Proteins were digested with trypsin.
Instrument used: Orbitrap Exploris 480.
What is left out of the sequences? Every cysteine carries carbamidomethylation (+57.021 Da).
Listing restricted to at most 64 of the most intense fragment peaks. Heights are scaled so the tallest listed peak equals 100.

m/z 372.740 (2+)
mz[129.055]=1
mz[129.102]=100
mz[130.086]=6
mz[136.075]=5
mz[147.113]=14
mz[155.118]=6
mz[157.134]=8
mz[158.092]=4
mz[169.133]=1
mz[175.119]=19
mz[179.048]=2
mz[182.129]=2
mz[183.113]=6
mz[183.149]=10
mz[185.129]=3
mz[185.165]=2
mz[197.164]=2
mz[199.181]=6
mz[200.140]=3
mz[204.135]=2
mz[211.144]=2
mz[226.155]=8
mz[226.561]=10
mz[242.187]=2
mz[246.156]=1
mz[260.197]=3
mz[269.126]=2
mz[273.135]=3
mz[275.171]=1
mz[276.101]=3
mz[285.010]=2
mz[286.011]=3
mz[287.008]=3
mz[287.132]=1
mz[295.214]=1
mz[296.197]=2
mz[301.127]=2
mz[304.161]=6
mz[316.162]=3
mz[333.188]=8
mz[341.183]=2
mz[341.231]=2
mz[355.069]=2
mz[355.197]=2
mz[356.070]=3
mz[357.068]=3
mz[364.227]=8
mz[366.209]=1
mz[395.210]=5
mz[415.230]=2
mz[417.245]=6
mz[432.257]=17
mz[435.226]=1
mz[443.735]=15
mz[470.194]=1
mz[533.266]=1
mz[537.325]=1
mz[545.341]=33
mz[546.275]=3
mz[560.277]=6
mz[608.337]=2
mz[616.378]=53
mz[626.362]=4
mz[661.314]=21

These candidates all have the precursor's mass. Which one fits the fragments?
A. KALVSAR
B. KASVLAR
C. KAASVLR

KALVSAR, choice A. The b and y ions that match come to 7 for A, 5 for B and 4 for C.

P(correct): 99%
Interpreted peaks: 158.092 = y1-NH3, 175.119 = y1, 182.129 = b2-H2O, 183.113 = b2-NH3, 200.140 = b2, 246.156 = y2, 295.214 = b3-H2O, 296.197 = b3-NH3, 316.162 = y3-NH3, 333.188 = y3, 364.227 = p-NH3++, 415.230 = y4-NH3, 432.257 = y4, 545.341 = y5, 616.378 = y6